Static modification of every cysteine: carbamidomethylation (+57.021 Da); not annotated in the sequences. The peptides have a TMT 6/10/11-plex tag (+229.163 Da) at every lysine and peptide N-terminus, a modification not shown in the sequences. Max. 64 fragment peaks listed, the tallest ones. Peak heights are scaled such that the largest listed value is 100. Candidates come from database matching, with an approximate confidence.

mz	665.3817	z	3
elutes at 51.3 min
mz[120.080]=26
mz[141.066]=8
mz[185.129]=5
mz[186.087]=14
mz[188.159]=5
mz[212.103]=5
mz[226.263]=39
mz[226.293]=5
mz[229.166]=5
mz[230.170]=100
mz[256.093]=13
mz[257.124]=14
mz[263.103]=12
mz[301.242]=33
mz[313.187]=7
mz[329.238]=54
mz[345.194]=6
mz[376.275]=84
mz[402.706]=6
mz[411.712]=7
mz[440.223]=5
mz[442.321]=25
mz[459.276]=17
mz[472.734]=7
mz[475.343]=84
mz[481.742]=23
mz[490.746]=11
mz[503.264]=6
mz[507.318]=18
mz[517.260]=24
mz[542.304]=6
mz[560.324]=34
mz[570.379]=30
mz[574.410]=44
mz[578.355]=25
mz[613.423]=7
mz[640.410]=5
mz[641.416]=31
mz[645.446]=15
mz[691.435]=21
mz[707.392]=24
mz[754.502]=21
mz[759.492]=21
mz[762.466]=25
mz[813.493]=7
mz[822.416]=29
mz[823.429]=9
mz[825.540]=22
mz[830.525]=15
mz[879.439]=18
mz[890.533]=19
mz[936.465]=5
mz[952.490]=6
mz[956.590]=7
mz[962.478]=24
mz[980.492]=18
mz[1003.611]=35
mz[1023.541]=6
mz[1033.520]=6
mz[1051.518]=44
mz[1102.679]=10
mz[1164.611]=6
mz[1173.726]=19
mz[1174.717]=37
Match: GTATFDGTAIANAVVK 0.99
Molecular formula: C83[13C]8H150N20[15N]2O27
Calculated monoisotopic mass: 1993.1250 Da
Share of listed intensity explained: 53%
Bonds covered: 13 of 15
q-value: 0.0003
Protein's organism: Homo sapiens
Order not shown by the fragments: G1-A3
Interpreted peaks: 376.275 [y1], 475.343 [y2], 574.410 [y3], 645.446 [y4], 759.492 [y5], 830.525 [y6], 459.276 [b3], 560.324 [b4], 707.392 [b5], 822.416 [b6], 879.439 [b7], 980.492 [b8], 1051.518 [b9], 1164.611 [b10], 813.493 [y6-NH3], 578.355 [y10-NH3(2+)], 542.304 [b4-H2O], 962.478 [b8-H2O], 1033.520 [b9-H2O], 952.490 [a8], 185.129 [int(AI)], 186.087 [int(AN)], 257.124 [int(ANA)], 263.103 [int(FD)], 120.080 [immonium F], 230.170 [cleaved tag]

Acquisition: The sample was prepared from Homo sapiens. Sample details: strain: SaOS-2; material: osteosarcoma cells; tmt mix: MST4 overexpression and empty vector control, three replicates each. The digest was prepared with trypsin. Instrument: Orbitrap Fusion, HCD.